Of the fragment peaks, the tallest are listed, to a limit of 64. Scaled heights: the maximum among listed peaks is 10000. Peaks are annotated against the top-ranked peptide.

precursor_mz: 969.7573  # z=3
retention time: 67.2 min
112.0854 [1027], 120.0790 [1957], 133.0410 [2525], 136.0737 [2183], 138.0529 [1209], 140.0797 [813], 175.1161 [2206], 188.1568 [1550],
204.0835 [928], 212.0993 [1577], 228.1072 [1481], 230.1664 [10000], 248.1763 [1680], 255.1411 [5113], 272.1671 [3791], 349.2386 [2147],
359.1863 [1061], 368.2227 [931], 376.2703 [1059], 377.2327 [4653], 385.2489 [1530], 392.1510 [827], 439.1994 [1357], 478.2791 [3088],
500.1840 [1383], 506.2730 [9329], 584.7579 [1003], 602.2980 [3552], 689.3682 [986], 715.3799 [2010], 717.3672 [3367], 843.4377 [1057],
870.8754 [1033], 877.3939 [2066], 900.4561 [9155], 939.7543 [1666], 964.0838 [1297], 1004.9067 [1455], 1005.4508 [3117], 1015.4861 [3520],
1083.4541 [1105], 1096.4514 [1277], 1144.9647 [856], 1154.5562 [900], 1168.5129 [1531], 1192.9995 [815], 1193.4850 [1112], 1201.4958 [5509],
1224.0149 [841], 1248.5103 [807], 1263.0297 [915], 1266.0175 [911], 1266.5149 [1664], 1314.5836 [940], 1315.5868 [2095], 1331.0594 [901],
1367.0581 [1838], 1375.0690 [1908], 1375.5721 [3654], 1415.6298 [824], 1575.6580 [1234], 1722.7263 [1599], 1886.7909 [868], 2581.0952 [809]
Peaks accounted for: 112.0854 imm(R-NH3) | 120.0790 imm(F) | 133.0410 imm(C(cam)) | 136.0737 imm(Y) | 175.1161 y1+ | 212.0993 internal PN | 230.1664 tag ion | 255.1411 y2-NH3+ | 272.1671 y2+ | 349.2386 a1+ | 368.2227 y3-NH3+ | 377.2327 b1+ | 385.2489 y3+ | 478.2791 a2+ | 500.1840 internal PNC(cam)Q | 506.2730 b2+ | 602.2980 y5+ | 689.3682 a4+ | 715.3799 y6+ | 717.3672 b4+ | 843.4377 y7+ | 877.3939 b5+ | 900.4561 y8+ | 964.0838 prec-NH3+++ | 1005.4508 b6+ | 1015.4861 y9+ | 1144.9647 b16-NH3++ | 1154.5562 y10-NH3+ | 1168.5129 b7+ | 1201.4958 y19++ | 1266.0175 y20++ | 1266.5149 y20++ M+1 | 1314.5836 y11-NH3+ | 1315.5868 b8+ | 1415.6298 y12-NH3+ | 1575.6580 y13-NH3+ | 1722.7263 y14-NH3+
Possible peptides:
1. (tmt)-FEPNC(cam)QYFC(cam)TC(cam)RDGQIGC(cam)LPR 99%
Modifications: a TMT 6/10/11-plex tag on the N-terminus, carbamidomethylation on C5, carbamidomethylation on C9, carbamidomethylation on C11 and carbamidomethylation on C18
Calculated monoisotopic mass: 2906.2924 Da
Mass error: -14.5 ppm
Backbone bonds with an ion: 15 of 20
Source protein: CCN family member 3 (Ccn3, Q64299)
Observed mass: 2906.250 Da

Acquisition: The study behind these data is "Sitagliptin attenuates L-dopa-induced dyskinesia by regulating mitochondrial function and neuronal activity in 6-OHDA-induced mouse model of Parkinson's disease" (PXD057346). The sample was obtained from Mus musculus. Experimental condition: run type: fraction series; material: striatum; mixed conditions: vehicle + L-dopa and sitagliptin + L-dopa; fraction: fraction 03. The protease here was trypsin. Spectra were recorded on Orbitrap Exploris 240 using HCD fragmentation.